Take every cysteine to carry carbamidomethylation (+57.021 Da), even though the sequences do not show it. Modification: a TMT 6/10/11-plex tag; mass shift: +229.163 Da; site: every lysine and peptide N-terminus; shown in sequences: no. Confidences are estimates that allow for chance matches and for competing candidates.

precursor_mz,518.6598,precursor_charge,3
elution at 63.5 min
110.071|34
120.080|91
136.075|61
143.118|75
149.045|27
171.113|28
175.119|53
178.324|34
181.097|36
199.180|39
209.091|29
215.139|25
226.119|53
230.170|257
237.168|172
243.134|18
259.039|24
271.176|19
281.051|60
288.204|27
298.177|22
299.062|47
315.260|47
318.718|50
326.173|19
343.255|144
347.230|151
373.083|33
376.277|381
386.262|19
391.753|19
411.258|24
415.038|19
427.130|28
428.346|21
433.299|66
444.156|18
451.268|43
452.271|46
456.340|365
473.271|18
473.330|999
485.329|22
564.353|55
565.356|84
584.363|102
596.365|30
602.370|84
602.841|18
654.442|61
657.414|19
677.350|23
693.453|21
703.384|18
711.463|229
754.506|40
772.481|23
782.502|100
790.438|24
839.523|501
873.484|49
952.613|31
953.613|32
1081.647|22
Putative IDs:
1) LLPTGAGLEPK	0.99
PTMs: only the fixed ones
Calculated mass: 1552.9594 Da
Precursor error: -1.2 ppm
From protein: Anion exchange protein 2 (SLC4A2, P04920)
Protein positions: 643-653
Species: Homo sapiens
Peak assignments: 143.118 [int GL-28], 171.113 [int GL], 215.139 [int LE-28], 230.170 [whole tag], 237.168 [y2^2], 243.134 [int LE], 315.260 [a1], 343.255 [b1], 376.277 [y1], 428.346 [a2], 456.340 [b2], 473.330 [y2], 584.363 [y3-18], 602.370 [y3], 654.442 [b4], 693.453 [b5-18], 711.463 [b5], 754.506 [a6], 772.481 [y5], 782.502 [b6], 839.523 [b7], 952.613 [b8], 953.613 [b8 M+1], 1081.647 [b9]

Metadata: Material from Homo sapiens was analysed. Digestion of the proteins employed trypsin. The spectra come from Orbitrap Fusion Lumos, and fragmentation was by HCD.